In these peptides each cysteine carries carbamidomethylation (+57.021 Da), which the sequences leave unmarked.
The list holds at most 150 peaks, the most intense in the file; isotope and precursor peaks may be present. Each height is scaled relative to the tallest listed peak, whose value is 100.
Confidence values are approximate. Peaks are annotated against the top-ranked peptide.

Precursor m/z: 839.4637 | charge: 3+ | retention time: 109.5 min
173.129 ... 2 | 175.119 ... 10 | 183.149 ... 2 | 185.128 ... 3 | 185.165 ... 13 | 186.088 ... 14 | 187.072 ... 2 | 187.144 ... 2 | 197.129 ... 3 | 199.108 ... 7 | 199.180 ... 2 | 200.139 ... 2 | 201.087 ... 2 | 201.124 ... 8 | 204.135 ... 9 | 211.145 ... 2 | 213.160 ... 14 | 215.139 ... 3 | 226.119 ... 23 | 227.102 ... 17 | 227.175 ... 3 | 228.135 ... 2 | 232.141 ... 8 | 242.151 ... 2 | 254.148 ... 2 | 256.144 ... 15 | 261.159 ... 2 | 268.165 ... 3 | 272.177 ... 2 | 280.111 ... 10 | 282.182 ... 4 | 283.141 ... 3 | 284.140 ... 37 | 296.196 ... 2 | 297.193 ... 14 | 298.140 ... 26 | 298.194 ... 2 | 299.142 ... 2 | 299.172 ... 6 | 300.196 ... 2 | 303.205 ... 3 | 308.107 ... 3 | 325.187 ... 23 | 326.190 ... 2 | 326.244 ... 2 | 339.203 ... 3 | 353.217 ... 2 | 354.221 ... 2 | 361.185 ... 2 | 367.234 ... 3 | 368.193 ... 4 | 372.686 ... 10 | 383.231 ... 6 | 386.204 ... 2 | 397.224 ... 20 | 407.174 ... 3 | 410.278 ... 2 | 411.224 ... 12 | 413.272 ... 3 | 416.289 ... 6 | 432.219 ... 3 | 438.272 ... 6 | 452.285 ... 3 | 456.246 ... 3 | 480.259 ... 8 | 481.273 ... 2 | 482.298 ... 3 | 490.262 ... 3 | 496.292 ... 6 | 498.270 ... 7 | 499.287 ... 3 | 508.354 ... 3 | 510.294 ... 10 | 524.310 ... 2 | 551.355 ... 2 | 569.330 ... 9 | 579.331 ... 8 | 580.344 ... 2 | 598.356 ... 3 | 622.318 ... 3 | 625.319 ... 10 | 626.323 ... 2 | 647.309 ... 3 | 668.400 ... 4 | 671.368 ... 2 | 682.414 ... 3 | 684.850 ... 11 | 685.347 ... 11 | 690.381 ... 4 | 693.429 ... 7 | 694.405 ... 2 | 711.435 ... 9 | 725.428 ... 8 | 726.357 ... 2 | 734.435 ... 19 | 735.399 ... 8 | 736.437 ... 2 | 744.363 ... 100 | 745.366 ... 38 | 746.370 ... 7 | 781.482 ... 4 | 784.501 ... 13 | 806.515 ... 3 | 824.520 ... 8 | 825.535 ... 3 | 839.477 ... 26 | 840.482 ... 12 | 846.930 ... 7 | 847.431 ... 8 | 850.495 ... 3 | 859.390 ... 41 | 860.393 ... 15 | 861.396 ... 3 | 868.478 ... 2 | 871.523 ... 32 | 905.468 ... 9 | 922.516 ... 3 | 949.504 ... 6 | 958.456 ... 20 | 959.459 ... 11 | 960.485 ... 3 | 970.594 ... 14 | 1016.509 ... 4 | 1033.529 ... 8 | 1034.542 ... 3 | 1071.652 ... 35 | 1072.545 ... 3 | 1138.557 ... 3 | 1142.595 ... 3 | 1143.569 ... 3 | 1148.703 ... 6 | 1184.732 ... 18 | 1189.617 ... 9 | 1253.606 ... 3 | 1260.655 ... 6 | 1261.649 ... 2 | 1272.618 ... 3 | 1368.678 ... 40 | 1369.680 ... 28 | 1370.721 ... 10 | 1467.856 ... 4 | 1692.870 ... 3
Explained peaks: 175.119 y1 +R | 232.141 y2 +G | 361.185 y3 +E | 432.219 y4 +A | 647.309 y6 +SQ | 744.363 y7 +P | 372.686 y7^2 | 859.390 y8 +D | 958.456 y9 +V | 1368.678 y13 | 684.850 y13^2 | 1692.870 y17 | 846.930 y17^2 | 186.088 b2 +GQ | 299.172 b3 +L | 386.204 b4 +S | 499.287 b5 +L | 598.356 b6 +V | 711.435 b7 +L | 824.520 b8 +L | 1148.703 b12 | 726.357 y7-H2O | 1253.606 y12-H2O | 368.193 b4-H2O | 481.273 b5-H2O | 580.344 b6-H2O | 693.429 b7-H2O | 694.405 b7-NH3 | 806.515 b8-H2O | 226.119 PGA internal | 228.135 GAV internal | 268.165 LPG internal | 298.140 PEA internal | 325.187 PGAV internal | 326.244 LVL internal | 339.203 LPGA internal | 411.224 PEAL internal | 413.272 LSLV internal | 510.294 PEALV internal | 625.319 PEALVD internal | 299.142 PEA internal M+1 | 326.190 PGAV internal M+1 | 626.323 PEALVD internal M+1 | 685.347 y13^2 M+1 | 745.366 y7 M+1 | 746.370 y7 M+2 | 847.431 y17^2 M+1 | 860.393 y8 M+1 | 861.396 y8 M+2 | 959.459 y9 M+1 | 1369.680 y13 M+1
Proposed sequence: GQLSLVLLPGAVPEALVDPSQAEGR
Certainty: almost certain, 99%
Calculated mass: 2515.3646 Da; Intensity explained: 49%; Cleavages seen: 16 of 24; Protein: ABC transporter, permease protein, ABC-2 family (MXAN_1598, Q1DBX3); Protein positions: 88-112; Species: Myxococcus xanthus

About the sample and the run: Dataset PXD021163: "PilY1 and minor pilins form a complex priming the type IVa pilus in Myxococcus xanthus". The analysed material came from Myxococcus xanthus DK 1622. Sample details: strain: DK1622 derivative. Peptides were generated by digestion with trypsin. MS/MS acquired on Q Exactive.